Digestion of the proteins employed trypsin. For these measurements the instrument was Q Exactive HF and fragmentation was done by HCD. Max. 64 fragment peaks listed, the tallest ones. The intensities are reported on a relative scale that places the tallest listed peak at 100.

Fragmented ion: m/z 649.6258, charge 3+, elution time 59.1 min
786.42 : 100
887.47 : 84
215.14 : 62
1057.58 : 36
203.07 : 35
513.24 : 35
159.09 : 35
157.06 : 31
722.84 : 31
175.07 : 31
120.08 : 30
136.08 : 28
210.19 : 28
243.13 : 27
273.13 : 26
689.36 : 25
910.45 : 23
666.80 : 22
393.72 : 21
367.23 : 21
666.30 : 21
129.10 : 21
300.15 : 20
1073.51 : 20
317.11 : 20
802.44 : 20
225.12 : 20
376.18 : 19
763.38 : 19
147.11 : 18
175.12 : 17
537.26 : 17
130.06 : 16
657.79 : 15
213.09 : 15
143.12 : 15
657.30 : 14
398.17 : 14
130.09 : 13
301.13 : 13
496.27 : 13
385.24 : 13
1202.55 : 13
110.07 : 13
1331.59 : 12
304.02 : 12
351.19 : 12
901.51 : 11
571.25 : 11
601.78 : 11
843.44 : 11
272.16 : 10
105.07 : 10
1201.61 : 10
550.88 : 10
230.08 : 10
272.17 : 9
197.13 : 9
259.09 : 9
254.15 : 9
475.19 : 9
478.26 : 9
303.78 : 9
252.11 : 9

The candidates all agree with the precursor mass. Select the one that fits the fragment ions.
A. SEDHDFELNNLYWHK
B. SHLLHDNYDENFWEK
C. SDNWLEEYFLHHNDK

C; SDNWLEEYFLHHNDK. How many b and y ions match? 2 for A, 1 for B and 14 for C.

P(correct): 0.99
Explained peaks: 110.07: imm. H | 120.08: imm. F | 129.10: y1-H2O | 130.09: y1-NH3 | 136.08: imm. Y | 147.11: y1 | 159.09: imm. W | 175.07: a2 | 203.07: b2 | 317.11: b3 | 376.18: y3 | 513.24: y4 | 537.26: y8 2+ | 601.78: y9 2+ | 657.30: y10-H2O 2+ | 657.79: y10-NH3 2+ | 666.30: y10 2+ | 666.80: y10 2+ isotope | 722.84: y11 2+ | 763.38: y6 | 910.45: y7 | 1073.51: y8 | 1202.55: y9 | 1331.59: y10